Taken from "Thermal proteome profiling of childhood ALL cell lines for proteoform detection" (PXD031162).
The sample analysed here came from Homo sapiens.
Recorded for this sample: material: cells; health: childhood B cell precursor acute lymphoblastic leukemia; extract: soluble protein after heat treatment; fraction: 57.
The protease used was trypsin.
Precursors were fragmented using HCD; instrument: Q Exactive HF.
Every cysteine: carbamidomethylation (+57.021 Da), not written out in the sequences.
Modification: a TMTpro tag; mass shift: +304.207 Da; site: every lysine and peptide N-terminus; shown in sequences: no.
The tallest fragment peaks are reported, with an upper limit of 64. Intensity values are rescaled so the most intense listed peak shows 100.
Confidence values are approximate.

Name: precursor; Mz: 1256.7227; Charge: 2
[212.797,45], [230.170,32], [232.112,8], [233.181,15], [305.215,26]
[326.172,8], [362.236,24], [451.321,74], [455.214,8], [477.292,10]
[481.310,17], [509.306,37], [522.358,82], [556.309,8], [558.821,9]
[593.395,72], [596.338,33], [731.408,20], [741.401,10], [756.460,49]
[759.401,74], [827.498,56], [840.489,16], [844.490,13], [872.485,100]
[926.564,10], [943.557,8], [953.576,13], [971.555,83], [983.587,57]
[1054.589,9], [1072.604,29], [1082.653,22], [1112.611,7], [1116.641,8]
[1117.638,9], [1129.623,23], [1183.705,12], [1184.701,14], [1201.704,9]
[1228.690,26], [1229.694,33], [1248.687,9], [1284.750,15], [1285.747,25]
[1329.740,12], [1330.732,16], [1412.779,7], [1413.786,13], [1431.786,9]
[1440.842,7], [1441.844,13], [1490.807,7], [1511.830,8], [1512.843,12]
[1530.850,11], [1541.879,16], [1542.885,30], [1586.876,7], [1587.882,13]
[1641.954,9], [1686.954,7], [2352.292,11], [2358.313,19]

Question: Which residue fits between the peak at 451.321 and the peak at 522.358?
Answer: Measured gap 71.037 versus residue mass 71.037: a match to alanine (A).

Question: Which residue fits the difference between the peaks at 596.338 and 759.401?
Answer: Delta = 163.063; match: tyrosine (Y) (residue mass 163.063).

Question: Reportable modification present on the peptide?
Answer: No, none to report.

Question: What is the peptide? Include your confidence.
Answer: GFSYLVTGVTTVGVAYAAK - firm

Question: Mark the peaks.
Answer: 451.321 y(1) | 522.358 y(2) | 593.395 y(3) | 756.460 y(4) | 827.498 y(5) | 926.564 y(6) | 983.587 y(7) | 1082.653 y(8) | 1183.705 y(9) | 1284.750 y(10) | 1440.842 y(12) | 1541.879 y(13) | 362.236 b(1) | 509.306 b(2) | 596.338 b(3) | 759.401 b(4) | 872.485 b(5) | 971.555 b(6) | 1072.604 b(7) | 1129.623 b(8) | 1228.690 b(9) | 1329.740 b(10) | 1586.876 b(13) | 1054.589 b(7)-H2O | 1412.779 b(11)-H2O | 481.310 a(2) | 731.408 a(4) | 844.490 a(5) | 943.557 a(6) | 305.215 intact tag | 1184.701 y(9) isotope | 1229.694 b(9) isotope | 1330.732 b(10) isotope | 1413.786 b(11)-H2O isotope | 1587.882 b(13) isotope

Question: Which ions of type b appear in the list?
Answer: b1, b2, b3, b4, b5, b6, b7, b8, b9, b10 and b13.

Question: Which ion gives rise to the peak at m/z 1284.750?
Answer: The ion y(10) accounts for m/z 1284.750: the last 10 residues (TTVGVAYAAK), charge 1+.

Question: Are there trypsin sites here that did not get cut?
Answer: Zero.